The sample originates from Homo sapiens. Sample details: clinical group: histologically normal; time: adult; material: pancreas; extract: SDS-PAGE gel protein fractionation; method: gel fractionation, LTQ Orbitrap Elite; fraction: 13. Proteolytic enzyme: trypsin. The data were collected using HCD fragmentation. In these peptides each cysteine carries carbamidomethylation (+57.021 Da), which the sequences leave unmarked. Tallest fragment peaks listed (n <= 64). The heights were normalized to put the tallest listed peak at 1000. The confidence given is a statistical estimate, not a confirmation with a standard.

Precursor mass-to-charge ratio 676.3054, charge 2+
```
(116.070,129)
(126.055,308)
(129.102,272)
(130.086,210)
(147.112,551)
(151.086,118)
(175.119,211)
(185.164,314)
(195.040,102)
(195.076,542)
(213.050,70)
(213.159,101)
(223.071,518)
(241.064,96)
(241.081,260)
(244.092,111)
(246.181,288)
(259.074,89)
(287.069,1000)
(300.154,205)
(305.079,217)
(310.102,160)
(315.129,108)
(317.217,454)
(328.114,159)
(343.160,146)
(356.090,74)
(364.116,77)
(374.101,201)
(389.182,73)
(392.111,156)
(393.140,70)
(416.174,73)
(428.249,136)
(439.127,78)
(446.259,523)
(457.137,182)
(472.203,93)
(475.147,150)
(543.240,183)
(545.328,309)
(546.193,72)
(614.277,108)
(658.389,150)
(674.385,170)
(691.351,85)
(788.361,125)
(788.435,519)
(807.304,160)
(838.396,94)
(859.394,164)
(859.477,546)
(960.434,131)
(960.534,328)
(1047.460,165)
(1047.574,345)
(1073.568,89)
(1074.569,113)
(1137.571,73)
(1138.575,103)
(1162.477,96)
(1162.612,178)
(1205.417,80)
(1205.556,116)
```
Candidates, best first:
  (ac)-M(ox)DSTANEVEAVK, probability 0.99
Elemental formula: C54H90N14O24S; Precursor error: -0.8 ppm; Bonds covered: 7 of 11; Source protein: Protein disulfide-isomerase (P4HB, P07237); Position in protein: 425-436; Species: Homo sapiens; Observed mass: 1350.596 Da
Fragment matches:
```
(116.070,129) [?]
(126.055,308) [?]
(129.102,272) [y1-H2O]
(130.086,210) [y1-NH3]
(147.112,551) [y1]
(151.086,118) [?]
(175.119,211) [?]
(185.164,314) [?]
(195.040,102) [?]
(195.076,542) [?]
(213.050,70) [?]
(213.159,101) [?]
(223.071,518) [?]
(241.064,96) [?]
(241.081,260) [b2-CH4SO]
(244.092,111) [?]
(246.181,288) [y2]
(259.074,89) [?]
(287.069,1000) [b2-H2O]
(300.154,205) [int. VEA]
(305.079,217) [b2]
(310.102,160) [?]
(315.129,108) [int. ANE]
(317.217,454) [y3]
(328.114,159) [b3-CH4SO]
(343.160,146) [int. NEV]
(356.090,74) [?]
(364.116,77) [a3]
(374.101,201) [b3-H2O]
(389.182,73) [?]
(392.111,156) [b3]
(393.140,70) [?]
(416.174,73) [int. TANE]
(428.249,136) [y4-H2O]
(439.127,78) [?]
(446.259,523) [y4]
(457.137,182) [?]
(472.203,93) [int. NEVE]
(475.147,150) [b4-H2O]
(543.240,183) [?]
(545.328,309) [y5]
(546.193,72) [?]
(614.277,108) [?]
(658.389,150) [?]
(674.385,170) [?]
(691.351,85) [?]
(788.361,125) [?]
(788.435,519) [?]
(807.304,160) [?]
(838.396,94) [?]
(859.394,164) [?]
(859.477,546) [?]
(960.434,131) [?]
(960.534,328) [?]
(1047.460,165) [?]
(1047.574,345) [?]
(1073.568,89) [?]
(1074.569,113) [?]
(1137.571,73) [?]
(1138.575,103) [?]
(1162.477,96) [?]
(1162.612,178) [?]
(1205.417,80) [?]
(1205.556,116) [?]
```